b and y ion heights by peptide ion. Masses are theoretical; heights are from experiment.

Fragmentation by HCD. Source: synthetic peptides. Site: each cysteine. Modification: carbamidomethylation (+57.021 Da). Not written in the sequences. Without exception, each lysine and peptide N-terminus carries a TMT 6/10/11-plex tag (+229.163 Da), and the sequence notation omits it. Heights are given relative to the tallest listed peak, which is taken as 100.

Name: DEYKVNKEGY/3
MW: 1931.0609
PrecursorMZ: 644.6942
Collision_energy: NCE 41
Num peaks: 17
182.081 7 y1
239.103 3 y2
345.197 89 b1
474.240 81 b2
497.784 42 b4(2+)
547.318 14 b5(2+)
604.340 26 b6(2+)
637.303 52 b3
648.390 14 y7(2+)
725.403 39 y4
729.922 17 y8(2+)
794.443 30 y9(2+)
839.446 100 y5
938.514 58 y6
994.561 16 b4
1093.629 8 b5
1207.672 9 b6

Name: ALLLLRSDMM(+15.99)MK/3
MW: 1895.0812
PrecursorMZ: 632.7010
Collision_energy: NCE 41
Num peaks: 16
301.207 43 b1
327.679 2 y3(2+)
376.276 46 y1
414.291 45 b2
455.326 19 b6(2+)
498.842 5 b7(2+)
507.316 37 y2
527.375 77 b3
556.355 100 b8(2+)
621.876 8 b9(2+)
640.460 79 b4
654.352 3 y3
695.393 2 b10(2+)
753.544 22 b5
1111.704 6 b8
1520.820 18 b11

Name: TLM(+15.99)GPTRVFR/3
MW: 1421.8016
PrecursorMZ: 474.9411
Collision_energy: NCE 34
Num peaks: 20
175.119 67 y1
289.182 15 y4(2+)
322.187 23 y2
331.218 60 b1
339.706 2 y5(2+)
388.232 13 y6(2+)
416.743 34 y7(2+)
421.256 39 y3
444.302 100 b2
501.784 12 b7(2+)
546.803 2 y9(2+)
551.318 3 b8(2+)
577.357 1 y4
591.337 8 b3
624.852 3 b9(2+)
648.359 12 b4
678.405 1 y5
775.457 2 y6
832.479 5 y7
846.459 1 b6

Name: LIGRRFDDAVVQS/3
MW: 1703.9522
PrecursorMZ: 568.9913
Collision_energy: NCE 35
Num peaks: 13
106.050 11 y1
234.108 16 y2
333.177 3 y3
335.234 1 b4(2+)
343.254 2 b1
413.285 5 b5(2+)
486.819 2 b6(2+)
544.332 34 b7(2+)
601.846 82 b8(2+)
637.364 72 b9(2+)
686.899 100 b10(2+)
736.433 45 b11(2+)
800.462 5 b12(2+)

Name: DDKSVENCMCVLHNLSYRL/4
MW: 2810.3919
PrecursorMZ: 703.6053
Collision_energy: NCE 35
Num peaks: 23
132.102 7 y1
345.197 22 b1
451.266 6 y3
451.746 50 y7(2+)
452.761 14 b4(2+)
460.224 20 b2
502.295 50 b5(2+)
538.298 23 y4
557.822 6 y9(2+)
566.816 63 b6(2+)
623.838 76 b7(2+)
651.382 29 y5
682.999 8 b13(3+)
721.013 15 b14(3+)
765.425 82 y6
769.373 58 b9(2+)
849.388 100 b10(2+)
898.923 45 b11(2+)
902.484 81 y7
955.465 20 b12(2+)
1015.568 32 y8
1114.637 10 y9
1274.667 10 y10

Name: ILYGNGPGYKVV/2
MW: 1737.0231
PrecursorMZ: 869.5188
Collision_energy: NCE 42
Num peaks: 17
343.254 100 b1
456.338 61 b2
574.413 22 y3
619.402 20 b3
676.423 14 b4
737.476 7 y4
761.445 8 b10(2+)
790.466 15 b5
794.497 4 y5
847.488 12 b6
891.550 18 y6
948.572 15 y7
1001.562 7 b8
1062.615 3 y8
1119.636 11 y9
1164.625 5 b9
1282.699 3 y10

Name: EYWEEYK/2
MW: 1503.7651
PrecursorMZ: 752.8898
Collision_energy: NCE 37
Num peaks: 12
359.213 100 b1
376.276 44 y1
522.276 62 b2
539.339 49 y2
668.382 35 y3
708.355 27 b3
797.424 31 y4
837.398 38 b4
966.441 37 b5
983.504 29 y5
1129.504 9 b6
1146.567 20 y6

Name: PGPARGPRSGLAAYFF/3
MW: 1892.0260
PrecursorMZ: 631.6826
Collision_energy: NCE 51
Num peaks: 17
166.086 100 y1
313.155 29 y2
327.223 3 b1
354.721 15 b5(2+)
383.232 8 b6(2+)
384.244 67 b2
431.758 5 b7(2+)
481.297 4 b3
509.809 12 b8(2+)
552.334 29 b4
553.325 12 b9(2+)
581.836 33 b10(2+)
638.378 41 b11(2+)
673.896 36 b12(2+)
708.435 8 b5
709.415 6 b13(2+)
862.510 6 b7

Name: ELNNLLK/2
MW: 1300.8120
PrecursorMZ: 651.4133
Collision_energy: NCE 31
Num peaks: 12
359.213 89 b1
376.276 100 y1
472.297 41 b2
489.360 64 y2
586.340 33 b3
602.444 36 y3
700.383 51 b4
716.487 42 y4
813.467 66 b5
830.530 56 y5
926.551 76 b6
943.614 82 y6

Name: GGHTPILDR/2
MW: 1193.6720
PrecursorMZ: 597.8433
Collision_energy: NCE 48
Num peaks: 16
175.119 100 y1
287.192 12 b1
290.146 6 y2
291.664 16 b4(2+)
340.190 6 b5(2+)
344.213 27 b2
396.732 1 b6(2+)
403.230 6 y3
453.274 35 b7(2+)
481.272 35 b3
516.314 1 y4
582.320 13 b4
613.367 15 y5
679.372 2 b5
714.414 2 y6
1020.568 1 b8

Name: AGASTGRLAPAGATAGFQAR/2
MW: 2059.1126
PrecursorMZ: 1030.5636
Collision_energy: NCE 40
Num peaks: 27
175.119 100 y1
246.156 13 y2
301.207 37 b1
358.229 38 b2
374.215 9 y3
429.266 32 b3
516.298 24 b4
578.305 11 y5
617.346 20 b5
649.342 9 y6
655.873 6 b13(2+)
674.367 9 b6
706.396 19 b14(2+)
722.394 8 y15(2+)
741.915 15 b15(2+)
750.389 10 y7
770.426 60 b16(2+)
816.434 9 y17(2+)
830.468 32 b7
843.960 14 b17(2+)
878.448 12 y9
907.989 25 b18(2+)
943.508 19 b19(2+)
1014.589 11 b9
1046.538 68 y11
1117.575 39 y12
1230.659 36 y13

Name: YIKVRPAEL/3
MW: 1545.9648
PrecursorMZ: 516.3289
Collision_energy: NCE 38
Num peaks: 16
132.102 22 y1
261.145 5 y2
332.182 2 y3
393.234 29 b1
429.234 17 y4
432.291 100 b3(2+)
481.826 43 b4(2+)
506.318 8 b2
521.335 14 y7(2+)
559.876 17 b5(2+)
577.877 27 y8(2+)
585.336 8 y5
643.921 2 b7(2+)
684.404 10 y6
708.442 6 b8(2+)
1041.662 3 y7